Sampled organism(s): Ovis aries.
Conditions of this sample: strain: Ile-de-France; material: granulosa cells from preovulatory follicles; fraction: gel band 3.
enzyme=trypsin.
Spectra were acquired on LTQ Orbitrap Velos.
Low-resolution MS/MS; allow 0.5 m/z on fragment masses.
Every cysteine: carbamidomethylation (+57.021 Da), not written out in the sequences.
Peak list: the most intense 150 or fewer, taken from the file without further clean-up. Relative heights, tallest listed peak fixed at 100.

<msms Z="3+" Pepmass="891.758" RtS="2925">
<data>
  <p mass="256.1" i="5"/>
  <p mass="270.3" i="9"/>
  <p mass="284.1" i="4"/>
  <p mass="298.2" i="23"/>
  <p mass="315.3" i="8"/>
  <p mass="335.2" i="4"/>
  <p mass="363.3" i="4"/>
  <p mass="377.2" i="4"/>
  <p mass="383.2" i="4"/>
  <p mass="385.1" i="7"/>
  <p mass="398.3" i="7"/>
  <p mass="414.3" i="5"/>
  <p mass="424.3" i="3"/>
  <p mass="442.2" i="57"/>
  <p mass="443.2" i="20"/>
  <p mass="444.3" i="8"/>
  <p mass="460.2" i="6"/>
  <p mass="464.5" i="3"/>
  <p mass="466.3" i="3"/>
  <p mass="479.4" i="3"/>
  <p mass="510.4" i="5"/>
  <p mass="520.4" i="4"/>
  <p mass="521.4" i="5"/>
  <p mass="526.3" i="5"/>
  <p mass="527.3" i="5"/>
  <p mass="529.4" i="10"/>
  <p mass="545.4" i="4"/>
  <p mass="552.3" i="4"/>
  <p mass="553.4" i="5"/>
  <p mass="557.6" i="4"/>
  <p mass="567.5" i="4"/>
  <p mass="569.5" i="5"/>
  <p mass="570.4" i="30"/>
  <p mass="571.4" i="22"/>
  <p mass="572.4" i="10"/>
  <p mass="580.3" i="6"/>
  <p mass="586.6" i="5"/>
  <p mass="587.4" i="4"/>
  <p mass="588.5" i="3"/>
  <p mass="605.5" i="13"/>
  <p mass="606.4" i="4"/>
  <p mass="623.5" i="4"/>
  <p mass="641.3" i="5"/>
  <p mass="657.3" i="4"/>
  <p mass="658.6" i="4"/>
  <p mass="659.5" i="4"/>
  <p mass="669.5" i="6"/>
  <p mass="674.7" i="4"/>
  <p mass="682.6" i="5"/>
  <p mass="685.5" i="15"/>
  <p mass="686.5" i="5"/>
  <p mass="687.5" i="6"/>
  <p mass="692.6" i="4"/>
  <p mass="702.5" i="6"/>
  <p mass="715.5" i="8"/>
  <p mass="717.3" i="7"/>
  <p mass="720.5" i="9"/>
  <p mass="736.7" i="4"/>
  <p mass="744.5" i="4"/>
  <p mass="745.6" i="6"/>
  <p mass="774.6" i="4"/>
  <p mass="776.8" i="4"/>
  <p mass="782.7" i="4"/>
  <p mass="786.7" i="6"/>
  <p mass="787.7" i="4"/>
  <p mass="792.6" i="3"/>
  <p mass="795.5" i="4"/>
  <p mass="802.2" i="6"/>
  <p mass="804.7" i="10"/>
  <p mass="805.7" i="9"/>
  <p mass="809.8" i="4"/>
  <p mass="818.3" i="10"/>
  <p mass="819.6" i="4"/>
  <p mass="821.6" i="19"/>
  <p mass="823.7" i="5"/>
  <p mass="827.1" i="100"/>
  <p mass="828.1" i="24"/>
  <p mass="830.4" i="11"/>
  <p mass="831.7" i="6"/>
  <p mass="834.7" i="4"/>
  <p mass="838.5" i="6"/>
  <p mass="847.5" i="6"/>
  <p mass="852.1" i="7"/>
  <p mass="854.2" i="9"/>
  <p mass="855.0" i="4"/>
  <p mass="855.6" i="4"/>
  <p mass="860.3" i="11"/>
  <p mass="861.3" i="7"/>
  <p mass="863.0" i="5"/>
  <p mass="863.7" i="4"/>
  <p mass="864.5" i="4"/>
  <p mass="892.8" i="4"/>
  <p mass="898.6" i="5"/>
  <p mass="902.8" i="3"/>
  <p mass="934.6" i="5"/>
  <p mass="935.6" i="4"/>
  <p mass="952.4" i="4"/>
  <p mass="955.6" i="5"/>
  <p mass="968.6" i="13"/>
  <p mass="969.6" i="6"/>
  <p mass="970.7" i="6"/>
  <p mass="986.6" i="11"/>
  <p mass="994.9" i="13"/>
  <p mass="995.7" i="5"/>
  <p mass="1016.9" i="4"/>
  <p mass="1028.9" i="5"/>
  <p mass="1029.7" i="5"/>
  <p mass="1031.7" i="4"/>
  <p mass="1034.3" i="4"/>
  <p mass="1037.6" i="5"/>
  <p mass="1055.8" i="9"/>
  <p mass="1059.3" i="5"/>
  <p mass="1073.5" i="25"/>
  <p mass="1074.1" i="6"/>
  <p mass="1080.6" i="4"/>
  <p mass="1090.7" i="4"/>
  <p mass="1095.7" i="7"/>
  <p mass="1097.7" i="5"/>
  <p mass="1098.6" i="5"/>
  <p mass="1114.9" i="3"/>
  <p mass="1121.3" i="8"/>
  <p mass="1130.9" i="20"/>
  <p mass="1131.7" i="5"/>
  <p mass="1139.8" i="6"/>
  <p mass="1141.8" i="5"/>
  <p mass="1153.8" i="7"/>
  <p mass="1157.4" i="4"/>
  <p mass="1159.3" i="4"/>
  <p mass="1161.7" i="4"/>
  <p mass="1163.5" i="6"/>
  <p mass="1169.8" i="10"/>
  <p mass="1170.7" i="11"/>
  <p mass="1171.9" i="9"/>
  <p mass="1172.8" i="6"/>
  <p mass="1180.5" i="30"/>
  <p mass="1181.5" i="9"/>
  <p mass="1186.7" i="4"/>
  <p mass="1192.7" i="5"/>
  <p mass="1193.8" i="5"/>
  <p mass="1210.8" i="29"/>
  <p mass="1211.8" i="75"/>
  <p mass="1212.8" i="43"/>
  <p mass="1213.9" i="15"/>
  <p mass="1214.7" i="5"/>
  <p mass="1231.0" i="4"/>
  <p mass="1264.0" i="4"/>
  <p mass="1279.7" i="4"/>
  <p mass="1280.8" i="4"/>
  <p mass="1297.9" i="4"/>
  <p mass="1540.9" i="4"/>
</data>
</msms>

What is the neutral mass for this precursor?
First m/z − 1.00728, then × 3: 2672.252 Da.

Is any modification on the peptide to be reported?
Negative.

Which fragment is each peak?
y(5) = 605.5; y(6) = 720.5; y(7) = 821.6; y(8) = 968.6; y(9) = 1055.8; y(10) = 1169.8; y(17)^2 = 994.9; y(19)^2 = 1073.5; y(20)^2 = 1130.9; b(2) = 315.3; b(3) = 414.3; b(4) = 529.4; b(6) = 685.5; y(9)-18 = 1037.6; b(11)-18 = 1211.8; y(5) 13C = 606.4; b(6) 13C = 686.5; y(8) 13C = 969.6; b(11)-18 13C = 1212.8

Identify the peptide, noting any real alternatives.
WKVDGVTQNSNFQNSFTDQDSKK [confident, 99%]

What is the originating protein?
Ig-like domain-containing protein (JEQ12_013893, A0A836A6X3), residues 47 to 69.

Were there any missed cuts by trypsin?
n = 2; after K2 and K22.

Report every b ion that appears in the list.
b2, b3, b4 and b6.